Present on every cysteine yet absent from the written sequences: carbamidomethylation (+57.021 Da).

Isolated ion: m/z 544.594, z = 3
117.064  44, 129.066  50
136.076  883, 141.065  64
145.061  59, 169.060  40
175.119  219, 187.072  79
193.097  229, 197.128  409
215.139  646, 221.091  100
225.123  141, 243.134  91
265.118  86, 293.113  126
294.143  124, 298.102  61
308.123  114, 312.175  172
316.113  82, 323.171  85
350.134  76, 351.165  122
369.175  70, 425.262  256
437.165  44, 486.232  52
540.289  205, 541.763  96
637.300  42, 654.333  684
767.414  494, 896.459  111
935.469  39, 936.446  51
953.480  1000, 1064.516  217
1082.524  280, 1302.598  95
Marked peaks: [(175.119, "y1"), (312.175, "y2"), (425.262, "y3"), (540.289, "y4"), (654.333, "y5"), (767.414, "y6"), (896.459, "y7"), (953.480, "y8"), (1082.524, "y9"), (541.763, "y9(2+)"), (1302.598, "y11"), (243.134, "b2"), (637.300, "y5-NH3"), (935.469, "y8-H2O"), (936.446, "y8-NH3"), (1064.516, "y9-H2O"), (225.123, "b2-H2O"), (369.175, "b4-H2O"), (215.139, "a2"), (145.061, "internal SG"), (169.060, "internal EG-H2O"), (187.072, "internal EG"), (193.097, "internal GY-CO"), (221.091, "internal GY"), (265.118, "internal YE-CO"), (293.113, "internal YE"), (298.102, "internal EGE-H2O"), (308.123, "internal SGY"), (316.113, "internal EGE"), (350.134, "internal GYE"), (437.165, "internal SGYE"), (136.076, "imm(Y)")]
Sequences that fit:
* ELSGYEGEINDLHR, probability 0.99
PTMs: none
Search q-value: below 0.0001
Protein match: Isoleucine--tRNA ligase, cytoplasmic (SMACR_07812, A0A8S8ZH26)
Location: 485-498

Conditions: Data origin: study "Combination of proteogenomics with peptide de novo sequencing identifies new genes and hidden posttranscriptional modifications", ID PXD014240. Organism: Sordaria macrospora. Sample conditions: strain: R19027 (wild type); genotype: wild type; genome: PRJNA391581; material: mycelium; time: 7 days; medium: BMM liquid medium; method: trypsin digestion, pH 8. Cleavage enzyme: trypsin.